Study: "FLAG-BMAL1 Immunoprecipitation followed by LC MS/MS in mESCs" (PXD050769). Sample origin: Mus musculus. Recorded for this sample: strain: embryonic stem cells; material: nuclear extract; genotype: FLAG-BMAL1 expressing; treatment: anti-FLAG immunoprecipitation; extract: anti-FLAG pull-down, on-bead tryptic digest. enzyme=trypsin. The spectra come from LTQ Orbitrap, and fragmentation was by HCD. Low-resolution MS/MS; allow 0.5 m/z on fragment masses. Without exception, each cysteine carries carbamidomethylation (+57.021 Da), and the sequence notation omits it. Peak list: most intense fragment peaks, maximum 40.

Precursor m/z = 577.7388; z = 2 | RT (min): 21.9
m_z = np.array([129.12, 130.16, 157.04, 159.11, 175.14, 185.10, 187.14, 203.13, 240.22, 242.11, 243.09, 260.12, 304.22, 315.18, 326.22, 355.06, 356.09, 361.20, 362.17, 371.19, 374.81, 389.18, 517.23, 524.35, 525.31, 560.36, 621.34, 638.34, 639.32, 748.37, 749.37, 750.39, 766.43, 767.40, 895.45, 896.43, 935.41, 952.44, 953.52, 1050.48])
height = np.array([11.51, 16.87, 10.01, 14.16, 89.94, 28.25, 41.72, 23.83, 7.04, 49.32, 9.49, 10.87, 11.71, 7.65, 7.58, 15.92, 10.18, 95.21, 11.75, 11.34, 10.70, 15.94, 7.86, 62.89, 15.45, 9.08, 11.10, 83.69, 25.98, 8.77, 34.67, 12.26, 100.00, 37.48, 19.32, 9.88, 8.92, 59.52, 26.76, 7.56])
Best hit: DSGEQNYGER
Probability correct: 0.99
Mass error: -0.5 ppm
Explained intensity: 84%
Cleavages seen: 7 of 9
Taxon: Mus musculus
Peak labels: 766.43 is y6 | 361.20 is y3 | 175.14 is y1 or a2 | 638.34 is y5 | 524.35 is y4 | 952.44 is y8 | 242.11 is b3-H2O | 767.40 is y6 iso1 | 749.37 is y6-NH3 | 185.10 is b2-H2O | 953.52 is y8 iso1 | 639.32 is y5 iso1 | 203.13 is b2 | 895.45 is y7 | 389.18 is b4 | 525.31 is y4 iso1 | 750.39 is y6-NH3 iso1 | 362.17 is y3 iso1 | 304.22 is y2 | 371.19 is b4-H2O | 621.34 is y5-NH3 | 260.12 is b3 | 374.81 is y6-H2O++ | 896.43 is y7 iso1 | 935.41 is y8-NH3 | 748.37 is y6-H2O | 517.23 is b5